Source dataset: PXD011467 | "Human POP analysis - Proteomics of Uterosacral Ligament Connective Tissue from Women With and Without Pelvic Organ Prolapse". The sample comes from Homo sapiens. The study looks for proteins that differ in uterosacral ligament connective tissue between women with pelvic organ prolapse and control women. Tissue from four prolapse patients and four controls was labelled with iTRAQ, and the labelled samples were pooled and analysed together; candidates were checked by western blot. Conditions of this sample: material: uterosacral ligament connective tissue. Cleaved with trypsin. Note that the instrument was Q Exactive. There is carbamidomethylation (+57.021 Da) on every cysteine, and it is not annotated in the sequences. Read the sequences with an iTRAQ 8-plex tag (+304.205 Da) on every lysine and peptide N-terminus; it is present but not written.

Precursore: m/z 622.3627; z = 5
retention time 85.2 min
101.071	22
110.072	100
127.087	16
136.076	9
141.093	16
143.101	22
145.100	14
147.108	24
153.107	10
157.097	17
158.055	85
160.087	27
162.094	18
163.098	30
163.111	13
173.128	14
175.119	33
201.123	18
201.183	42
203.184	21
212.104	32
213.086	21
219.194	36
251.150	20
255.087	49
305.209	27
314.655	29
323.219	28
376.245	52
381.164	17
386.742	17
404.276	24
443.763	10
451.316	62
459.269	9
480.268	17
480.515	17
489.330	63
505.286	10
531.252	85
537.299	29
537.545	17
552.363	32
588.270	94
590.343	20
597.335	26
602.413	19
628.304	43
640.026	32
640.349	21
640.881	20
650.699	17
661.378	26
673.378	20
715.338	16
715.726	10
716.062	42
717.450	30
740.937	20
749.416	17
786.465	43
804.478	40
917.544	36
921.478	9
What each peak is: 451.32: y(1), 552.36: y(2), 459.27: y(5)(2+), 640.88: y(8)(2+), 740.94: y(10)(2+), 650.70: y(15)(3+), 376.25: b(1), 489.33: b(2), 602.41: b(3), 804.48: b(5), 917.54: b(6), 786.47: b(5)-18, 101.07: imm(Q), 110.07: imm(H), 305.21: cleaved tag
Peptide: ALLDSLQLGPDSLTVHLIHEVTK [confident, 99%]
Elemental formula: C126[13C]14H235N35[15N]2O41; Mass error: -2.6 ppm; Protein: Neutral alpha-glucosidase AB (GANAB, Q14697); Taxon: Homo sapiens; Order not shown by the fragments: D4-S5, Q7-L8, G9-L13, T14-V15, H16-I18, H19-V21